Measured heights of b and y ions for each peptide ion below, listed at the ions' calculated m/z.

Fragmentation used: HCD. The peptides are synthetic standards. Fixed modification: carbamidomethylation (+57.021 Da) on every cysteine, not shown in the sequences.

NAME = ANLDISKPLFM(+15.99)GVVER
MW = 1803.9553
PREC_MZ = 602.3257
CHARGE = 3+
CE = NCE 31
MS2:
m/z: 1278.688; Int: 3 = y(11)
m/z: 1191.655; Int: 3 = y(10)
m/z: 1063.560; Int: 100 = y(9)
m/z: 966.508; Int: 6 = y(8)
m/z: 853.424; Int: 17 = y(7)
m/z: 810.445; Int: 19 = y(14)++
m/z: 753.903; Int: 38 = y(13)++
m/z: 706.355; Int: 13 = y(6)
m/z: 696.389; Int: 26 = y(12)++
m/z: 639.847; Int: 30 = y(11)++
m/z: 596.331; Int: 22 = y(10)++
m/z: 559.320; Int: 28 = y(5)
m/z: 532.284; Int: 53 = y(9)++
m/z: 527.282; Int: 2 = b(5)
m/z: 502.298; Int: 3 = y(4)
m/z: 427.215; Int: 3 = y(7)++
m/z: 414.198; Int: 12 = b(4)
m/z: 403.230; Int: 11 = y(3)
m/z: 304.162; Int: 3 = y(2)
m/z: 299.171; Int: 10 = b(3)
m/z: 280.164; Int: 4 = y(5)++
m/z: 186.087; Int: 83 = b(2)
m/z: 175.119; Int: 7 = y(1)

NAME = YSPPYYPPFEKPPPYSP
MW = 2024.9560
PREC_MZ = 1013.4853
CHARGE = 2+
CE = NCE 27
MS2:
m/z: 1775.868; Int: 1 = y(15)
m/z: 1678.815; Int: 3 = y(14)
m/z: 1581.762; Int: 1 = y(13)
m/z: 1563.752; Int: 1 = b(13)
m/z: 1466.699; Int: 1 = b(12)
m/z: 1418.699; Int: 4 = y(12)
m/z: 1369.646; Int: 1 = b(11)
m/z: 1255.636; Int: 46 = y(11)
m/z: 1241.551; Int: 1 = b(10)
m/z: 1158.583; Int: 5 = y(10)
m/z: 1061.530; Int: 1 = y(9)
m/z: 955.954; Int: 1 = b(16)++
m/z: 931.954; Int: 1 = y(16)++
m/z: 914.462; Int: 1 = y(8)
m/z: 888.438; Int: 100 = y(15)++
m/z: 868.388; Int: 1 = b(7)
m/z: 839.911; Int: 4 = y(14)++
m/z: 830.906; Int: 11 = b(14)++
m/z: 785.419; Int: 2 = y(7)
m/z: 782.380; Int: 1 = b(13)++
m/z: 771.335; Int: 25 = b(6)
m/z: 733.853; Int: 1 = b(12)++
m/z: 709.853; Int: 1 = y(12)++
m/z: 657.324; Int: 28 = y(6)
m/z: 628.322; Int: 8 = y(11)++
m/z: 608.271; Int: 5 = b(5)
m/z: 579.795; Int: 1 = y(10)++
m/z: 560.271; Int: 5 = y(5)
m/z: 463.219; Int: 1 = y(4)
m/z: 445.208; Int: 3 = b(4)
m/z: 348.155; Int: 1 = b(3)
m/z: 251.103; Int: 1 = b(2)
m/z: 203.103; Int: 2 = y(2)
m/z: 116.071; Int: 1 = y(1)

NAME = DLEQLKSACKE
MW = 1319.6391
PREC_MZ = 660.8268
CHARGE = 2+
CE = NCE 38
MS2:
m/z: 1092.535; Int: 8 = y(9)
m/z: 1045.498; Int: 1 = b(9)
m/z: 963.493; Int: 9 = y(8)
m/z: 885.468; Int: 3 = b(8)
m/z: 835.434; Int: 24 = y(7)
m/z: 814.430; Int: 7 = b(7)
m/z: 722.350; Int: 43 = y(6)
m/z: 603.313; Int: 2 = y(10)++
m/z: 599.304; Int: 11 = b(5)
m/z: 594.255; Int: 40 = y(5)
m/z: 587.300; Int: 2 = b(10)++
m/z: 546.771; Int: 3 = y(9)++
m/z: 507.223; Int: 14 = y(4)
m/z: 486.219; Int: 21 = b(4)
m/z: 482.250; Int: 3 = y(8)++
m/z: 436.186; Int: 30 = y(3)
m/z: 358.161; Int: 46 = b(3)
m/z: 276.155; Int: 61 = y(2)
m/z: 229.118; Int: 100 = b(2)
m/z: 148.060; Int: 17 = y(1)

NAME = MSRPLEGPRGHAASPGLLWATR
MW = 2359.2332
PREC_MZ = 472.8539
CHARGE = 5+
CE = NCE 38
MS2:
m/z: 888.469; Int: 1 = y(17)++
m/z: 857.944; Int: 7 = b(17)++
m/z: 801.402; Int: 64 = b(16)++
m/z: 772.891; Int: 2 = b(15)++
m/z: 771.382; Int: 2 = b(7)
m/z: 724.365; Int: 49 = b(14)++
m/z: 714.360; Int: 9 = b(6)
m/z: 680.849; Int: 24 = b(13)++
m/z: 646.367; Int: 12 = y(5)
m/z: 645.330; Int: 15 = b(12)++
m/z: 609.812; Int: 37 = b(11)++
m/z: 534.604; Int: 10 = b(16)+++
m/z: 533.283; Int: 100 = y(4)
m/z: 515.597; Int: 5 = b(15)+++
m/z: 512.771; Int: 2 = b(9)++
m/z: 483.246; Int: 20 = b(14)+++
m/z: 454.235; Int: 9 = b(13)+++
m/z: 430.556; Int: 10 = b(12)+++
m/z: 427.235; Int: 1 = y(12)+++
m/z: 406.877; Int: 12 = b(11)+++
m/z: 386.195; Int: 2 = b(7)++
m/z: 375.181; Int: 13 = b(3)
m/z: 347.204; Int: 76 = y(3)
m/z: 276.167; Int: 18 = y(2)
m/z: 267.145; Int: 10 = y(4)++
m/z: 175.119; Int: 31 = y(1)

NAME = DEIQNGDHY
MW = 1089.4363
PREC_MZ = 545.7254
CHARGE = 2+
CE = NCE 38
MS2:
m/z: 846.374; Int: 14 = y(7)
m/z: 733.290; Int: 11 = y(6)
m/z: 605.231; Int: 37 = y(5)
m/z: 491.188; Int: 21 = y(4)
m/z: 434.167; Int: 9 = y(3)
m/z: 367.149; Int: 1 = y(6)++
m/z: 319.140; Int: 62 = y(2)
m/z: 245.077; Int: 100 = b(2)
m/z: 182.081; Int: 5 = y(1)

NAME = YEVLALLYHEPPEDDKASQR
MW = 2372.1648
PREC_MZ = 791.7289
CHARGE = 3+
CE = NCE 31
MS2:
m/z: 1571.708; Int: 5 = y(13)
m/z: 1554.784; Int: 1 = b(13)
m/z: 1408.645; Int: 8 = y(12)
m/z: 1271.586; Int: 14 = y(11)
m/z: 1231.636; Int: 3 = b(10)
m/z: 1142.544; Int: 89 = y(10)
m/z: 1105.558; Int: 4 = y(19)++
m/z: 1045.491; Int: 11 = y(9)
m/z: 1041.037; Int: 18 = y(18)++
m/z: 992.489; Int: 10 = b(17)++
m/z: 991.503; Int: 22 = y(17)++
m/z: 948.438; Int: 2 = y(8)
m/z: 934.961; Int: 23 = y(16)++
m/z: 899.442; Int: 12 = y(15)++
m/z: 842.900; Int: 11 = y(14)++
m/z: 819.396; Int: 5 = y(7)
m/z: 802.471; Int: 2 = b(7)
m/z: 786.358; Int: 15 = y(13)++
m/z: 704.826; Int: 11 = y(12)++
m/z: 704.369; Int: 11 = y(6)
m/z: 689.387; Int: 4 = b(6)
m/z: 636.297; Int: 1 = y(11)++
m/z: 589.342; Int: 18 = y(5)
m/z: 576.303; Int: 5 = b(5)
m/z: 571.775; Int: 40 = y(10)++
m/z: 523.249; Int: 8 = y(9)++
m/z: 505.266; Int: 4 = b(4)
m/z: 461.247; Int: 7 = y(4)
m/z: 410.201; Int: 1 = y(7)++
m/z: 392.182; Int: 31 = b(3)
m/z: 390.210; Int: 4 = y(3)
m/z: 352.688; Int: 4 = y(6)++
m/z: 303.178; Int: 1 = y(2)
m/z: 295.174; Int: 2 = y(5)++
m/z: 293.113; Int: 100 = b(2)
m/z: 175.119; Int: 5 = y(1)

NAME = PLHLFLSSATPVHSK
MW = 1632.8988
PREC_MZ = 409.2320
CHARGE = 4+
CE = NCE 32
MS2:
m/z: 895.504; Int: 10 = b(8)
m/z: 721.440; Int: 14 = b(6)
m/z: 668.373; Int: 15 = y(6)
m/z: 608.355; Int: 37 = b(5)
m/z: 567.325; Int: 100 = y(5)
m/z: 470.272; Int: 18 = y(4)
m/z: 461.287; Int: 26 = b(4)
m/z: 448.255; Int: 7 = b(8)++
m/z: 371.204; Int: 50 = y(3)
m/z: 348.203; Int: 40 = b(3)
m/z: 284.166; Int: 34 = y(5)++
m/z: 234.145; Int: 13 = y(2)
m/z: 211.144; Int: 9 = b(2)
m/z: 147.113; Int: 19 = y(1)